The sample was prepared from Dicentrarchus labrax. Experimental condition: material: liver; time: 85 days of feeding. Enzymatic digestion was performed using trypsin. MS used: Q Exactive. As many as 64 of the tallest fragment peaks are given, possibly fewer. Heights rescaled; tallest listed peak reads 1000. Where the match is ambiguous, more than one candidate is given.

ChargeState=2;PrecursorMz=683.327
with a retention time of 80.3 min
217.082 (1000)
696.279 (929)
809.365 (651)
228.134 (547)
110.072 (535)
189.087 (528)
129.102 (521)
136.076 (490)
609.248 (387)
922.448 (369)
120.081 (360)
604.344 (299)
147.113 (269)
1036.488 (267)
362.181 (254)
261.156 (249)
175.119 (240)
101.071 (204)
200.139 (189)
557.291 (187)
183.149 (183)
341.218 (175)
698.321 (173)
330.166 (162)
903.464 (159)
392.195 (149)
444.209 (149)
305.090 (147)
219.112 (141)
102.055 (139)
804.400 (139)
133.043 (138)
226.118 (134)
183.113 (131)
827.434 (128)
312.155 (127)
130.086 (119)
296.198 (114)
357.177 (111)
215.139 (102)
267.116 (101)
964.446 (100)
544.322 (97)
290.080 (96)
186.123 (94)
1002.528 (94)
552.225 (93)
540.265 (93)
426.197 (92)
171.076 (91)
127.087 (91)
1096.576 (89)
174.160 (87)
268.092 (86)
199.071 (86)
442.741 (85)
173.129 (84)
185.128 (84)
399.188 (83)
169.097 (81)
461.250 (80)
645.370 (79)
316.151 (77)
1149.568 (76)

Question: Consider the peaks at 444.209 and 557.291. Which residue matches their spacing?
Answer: The residue matching the gap of 113.082 is leucine or isoleucine (L/I), residue mass 113.084.

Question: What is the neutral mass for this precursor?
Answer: In daltons, 1364.639, from (m/z − 1.00728) × 2.

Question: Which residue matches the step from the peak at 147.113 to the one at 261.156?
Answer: With a residue mass of 114.043, asparagine (N) matches the gap of 114.043.

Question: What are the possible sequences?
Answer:
  SELNLLSGC(+57.02)MNK	99%

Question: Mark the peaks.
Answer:
b_2 217.082
y_6 696.279
y_7 809.365
int. LN 228.134
a_2 189.087
y_1-H2O 129.102
y_5 609.248
y_8 922.448
y_1 147.113
y_9 1036.488
y_2 261.156
int. LN-CO 200.139
b_5 557.291
int. LNL 341.218
b_3 330.166
y_3 392.195
b_4 444.209
int. SGC(+57.02) 305.090
immonium E 102.055
immonium C(cam) 133.043
b_3-H2O 312.155
y_1-NH3 130.086
int. ELN 357.177
y_4 552.225
b_5-NH3 540.265
b_4-H2O 426.197
b_2-H2O 199.071
y_10 1149.568

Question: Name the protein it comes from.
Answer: Ig-like domain-containing protein (LOC127360693, A0A8C4DRW8), residues 486 to 497; the same sequence is also encoded elsewhere (other genes: 1).

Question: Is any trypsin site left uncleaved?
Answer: No site was missed.